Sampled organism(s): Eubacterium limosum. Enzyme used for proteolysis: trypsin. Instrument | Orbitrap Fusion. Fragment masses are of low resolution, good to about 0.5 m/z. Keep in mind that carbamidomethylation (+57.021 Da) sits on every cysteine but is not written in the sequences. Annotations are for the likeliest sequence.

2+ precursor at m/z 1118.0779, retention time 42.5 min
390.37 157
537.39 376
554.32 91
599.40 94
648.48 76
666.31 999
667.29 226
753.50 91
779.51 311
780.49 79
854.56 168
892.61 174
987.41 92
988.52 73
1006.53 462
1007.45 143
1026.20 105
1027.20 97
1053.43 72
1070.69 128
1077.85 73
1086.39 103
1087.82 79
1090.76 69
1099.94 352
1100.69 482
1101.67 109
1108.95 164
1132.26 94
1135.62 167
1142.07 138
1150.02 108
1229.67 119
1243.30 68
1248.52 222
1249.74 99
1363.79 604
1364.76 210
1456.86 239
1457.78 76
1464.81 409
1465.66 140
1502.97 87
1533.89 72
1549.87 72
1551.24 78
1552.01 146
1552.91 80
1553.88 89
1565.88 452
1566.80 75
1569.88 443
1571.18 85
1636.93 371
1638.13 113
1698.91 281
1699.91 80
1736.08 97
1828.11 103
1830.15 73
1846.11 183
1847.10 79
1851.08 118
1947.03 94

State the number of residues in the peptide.
Peptide length = 20 residues.

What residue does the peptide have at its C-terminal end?
That is arginine (R).

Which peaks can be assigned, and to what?
390.37 (y3 +TNR) | 537.39 (y4 +F) | 666.31 (y5 +E) | 779.51 (y6 +I) | 892.61 (y7 +L) | 1006.53 (y8 +N) | 1135.62 (y9 +E) | 1363.79 (y11 +DL) | 1464.81 (y12 +T) | 1565.88 (y13 +T) | 1636.93 (y14 +A) | 1736.08 (y15 +V) | 1851.08 (y16 +D) | 1026.20 (y18²⁺ +LS) | 599.40 (b6) | 1100.69 (b11) | 1229.67 (b12 +E) | 1456.86 (b14 +NL) | 1569.88 (b15 +I) | 1698.91 (b16 +E) | 1846.11 (b17 +F) | 1947.03 (b18 +T) | 648.48 (y5-H2O) | 753.50 (b8-H2O) | 854.56 (b9-H2O) | 1552.01 (b15-H2O) | 1828.11 (b17-H2O) | 1108.95 (parent-H2O²⁺) | 667.29 (y5 13C) | 780.49 (y6 13C) | 1007.45 (y8 13C) | 1101.67 (b11 13C) | 1364.76 (y11 13C) | 1457.78 (b14 13C) | 1465.66 (y12 13C) | 1566.80 (y13 13C) | 1638.13 (y14 13C) | 1699.91 (b16 13C) | 1847.10 (b17 13C)

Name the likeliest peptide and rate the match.
1. IALSDVATTDLENLIEFTNR	high, 99%